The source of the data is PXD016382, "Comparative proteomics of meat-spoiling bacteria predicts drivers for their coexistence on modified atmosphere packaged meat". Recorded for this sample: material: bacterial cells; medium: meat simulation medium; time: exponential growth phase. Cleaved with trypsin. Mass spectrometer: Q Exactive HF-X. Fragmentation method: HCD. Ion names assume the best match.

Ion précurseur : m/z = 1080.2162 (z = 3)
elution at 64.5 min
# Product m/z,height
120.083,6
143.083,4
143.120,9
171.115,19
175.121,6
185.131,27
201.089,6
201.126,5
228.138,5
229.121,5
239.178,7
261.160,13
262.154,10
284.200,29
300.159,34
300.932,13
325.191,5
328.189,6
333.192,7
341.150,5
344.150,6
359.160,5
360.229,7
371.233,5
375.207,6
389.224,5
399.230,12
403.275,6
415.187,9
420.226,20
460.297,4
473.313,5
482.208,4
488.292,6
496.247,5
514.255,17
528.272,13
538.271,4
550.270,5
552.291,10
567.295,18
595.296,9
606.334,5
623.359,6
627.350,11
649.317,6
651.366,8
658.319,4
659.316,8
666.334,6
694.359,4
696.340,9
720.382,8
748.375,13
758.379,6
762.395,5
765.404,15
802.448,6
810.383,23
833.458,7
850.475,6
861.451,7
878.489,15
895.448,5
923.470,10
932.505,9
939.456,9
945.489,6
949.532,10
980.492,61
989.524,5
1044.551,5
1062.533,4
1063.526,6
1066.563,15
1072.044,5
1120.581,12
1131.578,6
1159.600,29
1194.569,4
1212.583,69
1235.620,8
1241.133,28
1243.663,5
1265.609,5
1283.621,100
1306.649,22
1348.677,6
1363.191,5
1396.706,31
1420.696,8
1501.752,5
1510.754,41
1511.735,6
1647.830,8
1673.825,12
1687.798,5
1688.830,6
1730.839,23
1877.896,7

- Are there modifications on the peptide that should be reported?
  None to report.

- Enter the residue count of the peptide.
  30 residues in total.

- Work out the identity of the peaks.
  {"980.492": "y(27)+++", "300.159": "b(3)", "1159.600": "y(22)++", "1241.133": "y(23)++", "1306.649": "y(24)++", "171.115": "b(2)", "514.255": "b(5)", "1066.563": "y(20)++", "261.160": "y(2)", "1120.581": "y(10)", "399.230": "b(4)", "627.350": "b(6)", "552.291": "y(10)-NH3++", "415.187": "int(AEVD)", "932.505": "y(8)", "143.120": "a(2)", "1235.620": "y(11)", "1420.696": "y(26)++", "1647.830": "y(15)", "360.229": "y(3)", "328.189": "int(VDI)", "666.334": "y(12)-NH3++", "344.150": "int(EVD)", "758.379": "b(7)", "1348.677": "y(12)", "371.233": "a(4)", "989.524": "y(9)", "496.247": "b(5)-H2O", "1363.191": "y(25)++", "473.313": "y(4)"}

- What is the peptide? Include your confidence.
  VAEVDIMYGEGISQVGELLDMGSEKDIVNK, probability 0.99